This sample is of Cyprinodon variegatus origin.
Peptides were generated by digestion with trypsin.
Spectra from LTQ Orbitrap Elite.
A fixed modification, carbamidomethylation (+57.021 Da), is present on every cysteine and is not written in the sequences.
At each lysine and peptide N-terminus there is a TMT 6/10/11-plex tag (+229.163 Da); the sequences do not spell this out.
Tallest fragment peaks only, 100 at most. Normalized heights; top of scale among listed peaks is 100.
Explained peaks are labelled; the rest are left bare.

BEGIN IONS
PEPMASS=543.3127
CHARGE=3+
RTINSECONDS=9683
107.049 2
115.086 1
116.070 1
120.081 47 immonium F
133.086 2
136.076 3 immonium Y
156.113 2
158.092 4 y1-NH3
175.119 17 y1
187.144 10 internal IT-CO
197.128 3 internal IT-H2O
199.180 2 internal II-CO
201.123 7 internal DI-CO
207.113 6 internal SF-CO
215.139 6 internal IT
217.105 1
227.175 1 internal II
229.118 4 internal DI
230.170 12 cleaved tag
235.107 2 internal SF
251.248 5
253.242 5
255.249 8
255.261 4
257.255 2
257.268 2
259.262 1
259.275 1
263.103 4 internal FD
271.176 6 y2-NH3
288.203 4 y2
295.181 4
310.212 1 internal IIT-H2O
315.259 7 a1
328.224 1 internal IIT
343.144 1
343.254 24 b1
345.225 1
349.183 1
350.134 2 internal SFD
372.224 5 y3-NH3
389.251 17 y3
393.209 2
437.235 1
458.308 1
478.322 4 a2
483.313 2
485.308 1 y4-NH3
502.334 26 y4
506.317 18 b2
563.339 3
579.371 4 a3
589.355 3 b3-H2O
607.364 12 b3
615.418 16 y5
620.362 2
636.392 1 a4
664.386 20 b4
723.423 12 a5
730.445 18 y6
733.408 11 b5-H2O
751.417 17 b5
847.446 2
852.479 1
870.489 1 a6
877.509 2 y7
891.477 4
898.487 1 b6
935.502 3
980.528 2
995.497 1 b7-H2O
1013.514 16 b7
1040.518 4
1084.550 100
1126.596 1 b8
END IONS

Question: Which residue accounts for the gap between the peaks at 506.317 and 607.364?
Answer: The distance between the peaks is 101.047, which fits the residue mass of threonine (T), 101.048.

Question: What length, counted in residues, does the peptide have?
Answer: Length: 12 residues.

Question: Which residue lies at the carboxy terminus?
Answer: That is arginine (R).

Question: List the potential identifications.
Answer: LYTGSFDIITLR
Probability correct: 99%
Next best: nothing close

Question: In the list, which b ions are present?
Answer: b1, b2, b3, b4, b5, b6, b7 and b8.